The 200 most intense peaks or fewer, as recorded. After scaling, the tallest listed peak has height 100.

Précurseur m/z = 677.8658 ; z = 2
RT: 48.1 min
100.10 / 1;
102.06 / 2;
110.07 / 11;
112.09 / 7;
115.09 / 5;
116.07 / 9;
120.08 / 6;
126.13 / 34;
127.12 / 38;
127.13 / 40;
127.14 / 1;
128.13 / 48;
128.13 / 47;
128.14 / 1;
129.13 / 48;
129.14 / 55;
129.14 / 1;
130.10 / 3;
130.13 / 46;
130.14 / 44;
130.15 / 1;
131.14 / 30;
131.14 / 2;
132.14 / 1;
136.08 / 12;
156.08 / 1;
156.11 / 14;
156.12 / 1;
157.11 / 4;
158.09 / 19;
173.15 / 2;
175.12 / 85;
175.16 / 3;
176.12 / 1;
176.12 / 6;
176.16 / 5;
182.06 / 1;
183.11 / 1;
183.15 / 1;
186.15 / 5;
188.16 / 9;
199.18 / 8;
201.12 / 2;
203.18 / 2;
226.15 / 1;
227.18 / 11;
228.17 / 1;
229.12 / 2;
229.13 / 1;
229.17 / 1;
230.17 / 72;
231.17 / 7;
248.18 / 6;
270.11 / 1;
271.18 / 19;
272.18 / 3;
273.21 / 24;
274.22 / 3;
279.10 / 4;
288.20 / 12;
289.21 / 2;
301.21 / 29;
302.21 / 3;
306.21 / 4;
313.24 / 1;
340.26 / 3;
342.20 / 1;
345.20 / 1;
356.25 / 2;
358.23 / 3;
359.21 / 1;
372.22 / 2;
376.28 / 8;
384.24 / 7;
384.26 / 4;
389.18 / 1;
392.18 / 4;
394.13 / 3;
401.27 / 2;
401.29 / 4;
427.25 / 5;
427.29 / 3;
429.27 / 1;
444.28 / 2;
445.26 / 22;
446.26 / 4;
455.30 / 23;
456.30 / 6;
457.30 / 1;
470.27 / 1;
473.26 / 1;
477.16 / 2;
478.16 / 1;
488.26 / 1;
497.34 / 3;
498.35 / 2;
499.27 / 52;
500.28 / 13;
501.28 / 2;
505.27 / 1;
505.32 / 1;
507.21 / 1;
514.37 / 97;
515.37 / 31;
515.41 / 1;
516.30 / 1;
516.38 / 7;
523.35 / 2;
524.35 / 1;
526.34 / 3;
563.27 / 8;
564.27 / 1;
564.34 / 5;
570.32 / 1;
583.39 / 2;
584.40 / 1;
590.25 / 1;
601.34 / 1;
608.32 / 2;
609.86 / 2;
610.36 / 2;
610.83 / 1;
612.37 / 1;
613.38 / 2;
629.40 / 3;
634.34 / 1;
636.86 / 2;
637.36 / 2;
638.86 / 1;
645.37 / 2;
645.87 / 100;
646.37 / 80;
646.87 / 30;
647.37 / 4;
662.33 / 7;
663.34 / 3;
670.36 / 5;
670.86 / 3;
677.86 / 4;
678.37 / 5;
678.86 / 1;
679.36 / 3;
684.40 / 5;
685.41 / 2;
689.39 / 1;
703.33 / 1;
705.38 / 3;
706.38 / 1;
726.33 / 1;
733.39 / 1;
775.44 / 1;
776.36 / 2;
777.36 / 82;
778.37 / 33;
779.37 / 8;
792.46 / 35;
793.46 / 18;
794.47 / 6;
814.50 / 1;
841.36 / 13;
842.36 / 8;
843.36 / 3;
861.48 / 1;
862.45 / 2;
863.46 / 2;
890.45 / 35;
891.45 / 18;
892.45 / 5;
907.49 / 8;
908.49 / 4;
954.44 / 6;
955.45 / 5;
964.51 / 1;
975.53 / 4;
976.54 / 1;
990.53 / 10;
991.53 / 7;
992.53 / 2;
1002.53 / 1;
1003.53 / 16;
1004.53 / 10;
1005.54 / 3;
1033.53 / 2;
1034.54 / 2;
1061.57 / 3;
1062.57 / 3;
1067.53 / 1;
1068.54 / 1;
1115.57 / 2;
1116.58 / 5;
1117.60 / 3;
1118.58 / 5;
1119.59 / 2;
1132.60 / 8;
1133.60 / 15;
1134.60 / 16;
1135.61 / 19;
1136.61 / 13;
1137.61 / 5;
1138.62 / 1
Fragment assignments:
| m/z | ion |
|---|---|
| 175.12 | y1 +R |
| 288.20 | y2 +L |
| 401.29 | y3 +L |
| 514.37 | y4 +L |
| 629.40 | y5 +D |
| 792.46 | y6 +Y |
| 907.49 | y7 +D |
| 301.21 | b1 +[TMT6plex]-A |
| 563.27 | b3 +M[Oxidation]D |
| 726.33 | b4 +Y |
| 841.36 | b5 +D |
| 954.44 | b6 +L |
| 1067.53 | b7 +L |
| 157.11 | y1-H2O |
| 158.09 | y1-NH3 |
| 271.18 | y2-NH3 |
| 384.26 | y3-NH3 |
| 497.34 | y4-NH3 |
| 612.37 | y5-NH3 |
| 775.44 | y6-NH3 |
| 990.53 | y8-CH4SO |
| 499.27 | b3-CH4SO |
| 662.33 | b4-CH4SO |
| 777.36 | b5-CH4SO |
| 890.45 | b6-CH4SO |
| 1003.53 | b7-CH4SO |
| 273.21 | a1 |
| 645.87 | precursor-CH4SO++ |
| 677.86 | precursor++ |
| 340.26 | int(LLL) |
| 392.18 | int(YDL) |
| 394.13 | int(DYD) |
| 505.27 | int(YDLL) |
| 507.21 | int(DYDL) |
| 112.09 | immonium R-NH3 |
| 136.08 | immonium Y |
| 230.17 | cleaved tag |
| 126.13 | reporter ion |
| 127.12 | reporter ion |
| 127.13 | reporter ion |
| 127.14 | reporter ion |
| 128.13 | reporter ion |
| 128.13 | reporter ion |
| 128.14 | reporter ion |
| 129.13 | reporter ion |
| 129.14 | reporter ion |
| 129.14 | reporter ion |
| 130.13 | reporter ion |
| 130.14 | reporter ion |
| 130.15 | reporter ion |
| 131.14 | reporter ion |
| 131.14 | reporter ion |
| 132.14 | reporter ion isotope |
| 176.12 | y1 isotope |
| 231.17 | cleaved tag isotope |
| 272.18 | y2-NH3 isotope |
| 274.22 | a1 isotope |
| 289.21 | y2 isotope |
| 302.21 | b1 isotope |
| 498.35 | y4-NH3 isotope |
| 500.28 | b3-CH4SO isotope |
| 501.28 | b3-CH4SO 2nd isotope |
| 515.37 | y4 isotope |
| 516.38 | y4 2nd isotope |
| 564.27 | b3 isotope |
| 646.37 | precursor-CH4SO++ isotope |
| 646.87 | precursor-CH4SO++ 2nd isotope |
| 647.37 | precursor-CH4SO++ 3rd isotope |
| 663.34 | b4-CH4SO isotope |
| 678.37 | precursor++ isotope |
| 678.86 | precursor++ 2nd isotope |
| 778.37 | b5-CH4SO isotope |
| 779.37 | b5-CH4SO 2nd isotope |
| 793.46 | y6 isotope |
| 794.47 | y6 2nd isotope |
| 842.36 | b5 isotope |
| 843.36 | b5 2nd isotope |
| 891.45 | b6-CH4SO isotope |
| 892.45 | b6-CH4SO 2nd isotope |
| 908.49 | y7 isotope |
| 955.45 | b6 isotope |
| 991.53 | y8-CH4SO isotope |
| 992.53 | y8-CH4SO 2nd isotope |
| 1004.53 | b7-CH4SO isotope |
| 1005.54 | b7-CH4SO 2nd isotope |
| 1068.54 | b7 isotope |
Sequence: [TMT6plex]-AM[Oxidation]DYDLLLR
P(correct): 99%
PTMs: a TMT 6/10/11-plex tag on the N-terminus and oxidation on M2 | Molecular formula: C57[13C]4H100N13[15N]O18S | Theoretical neutral mass: 1353.7165 Da | Precursor error: +0.4 ppm | Share of listed intensity explained: 79% | Protein: Laminin subunit beta-2 (Lamb2, Q61292) | Protein's organism: Mus musculus | Neutral mass: 1353.717 Da

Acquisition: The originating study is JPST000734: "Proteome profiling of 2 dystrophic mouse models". Taxon: Mus musculus. Recorded for this sample: strain: C57BL/6 background; material: tibialis anterior muscle; health: mixed: healthy and Duchenne muscular dystrophy models; multiplexed genotypes: wild type, mdx, mdx52 (3 mice each); fraction: IEF fraction 25. The sample was digested using trypsin. Instrument: Q Exactive; fragmentation: HCD.